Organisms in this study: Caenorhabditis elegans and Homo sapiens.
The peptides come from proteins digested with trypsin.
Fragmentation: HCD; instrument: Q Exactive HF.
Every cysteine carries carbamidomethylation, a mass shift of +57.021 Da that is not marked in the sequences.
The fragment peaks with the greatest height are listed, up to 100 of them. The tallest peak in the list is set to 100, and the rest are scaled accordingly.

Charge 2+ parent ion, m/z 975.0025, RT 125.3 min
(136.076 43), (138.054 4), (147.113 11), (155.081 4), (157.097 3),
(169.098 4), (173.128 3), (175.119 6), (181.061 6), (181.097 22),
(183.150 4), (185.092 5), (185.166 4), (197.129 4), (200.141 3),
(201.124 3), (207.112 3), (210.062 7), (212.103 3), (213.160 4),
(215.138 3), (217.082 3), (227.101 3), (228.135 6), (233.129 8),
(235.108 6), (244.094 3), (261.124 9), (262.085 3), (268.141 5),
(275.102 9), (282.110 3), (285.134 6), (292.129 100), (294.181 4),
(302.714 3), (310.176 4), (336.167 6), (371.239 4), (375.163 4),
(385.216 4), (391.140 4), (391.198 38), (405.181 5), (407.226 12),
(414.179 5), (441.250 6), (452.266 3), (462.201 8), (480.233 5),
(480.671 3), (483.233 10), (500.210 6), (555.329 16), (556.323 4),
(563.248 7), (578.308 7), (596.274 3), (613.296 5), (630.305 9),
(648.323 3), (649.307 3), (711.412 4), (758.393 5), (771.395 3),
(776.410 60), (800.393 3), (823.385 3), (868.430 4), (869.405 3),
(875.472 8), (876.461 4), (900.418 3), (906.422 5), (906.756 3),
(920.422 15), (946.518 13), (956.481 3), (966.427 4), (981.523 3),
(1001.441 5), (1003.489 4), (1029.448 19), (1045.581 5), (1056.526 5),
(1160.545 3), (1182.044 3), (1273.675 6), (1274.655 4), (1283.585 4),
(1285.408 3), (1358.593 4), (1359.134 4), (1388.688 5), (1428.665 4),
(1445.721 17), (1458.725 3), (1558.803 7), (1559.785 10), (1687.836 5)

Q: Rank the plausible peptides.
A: YQVIGDNNVAVPTHFFK
Probability: 99%
Not ruled out: none

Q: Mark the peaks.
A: 136.08 imm Y | 147.11 y1+ | 185.17 int. VI-CO | 197.13 int. VP | 200.14 int. QV-CO | 213.16 int. VI | 228.14 int. QV | 275.10 b2-NH3+ | 285.13 int. HF | 292.13 b2+ | 294.18 y2+ | 336.17 int. PTH | 391.20 b3+ | 441.25 y3+ | 483.23 int. PTHF | 578.31 y4+ | 630.31 int. PTHFF | 758.39 y6-H2O+ | 771.40 y14-NH3++ | 776.41 y6+ | 875.47 y7+ | 946.52 y8+ | 1003.49 b9+ | 1045.58 y9+ | 1056.53 b10-H2O+ | 1273.68 y11+ | 1388.69 y12+ | 1445.72 y13+ | 1558.80 y14+

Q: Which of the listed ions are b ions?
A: b2, b3 and b9.

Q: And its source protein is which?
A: Endonuclease G, mitochondrial (cps-6, Q95NM6, Caenorhabditis elegans), residues 223 to 239.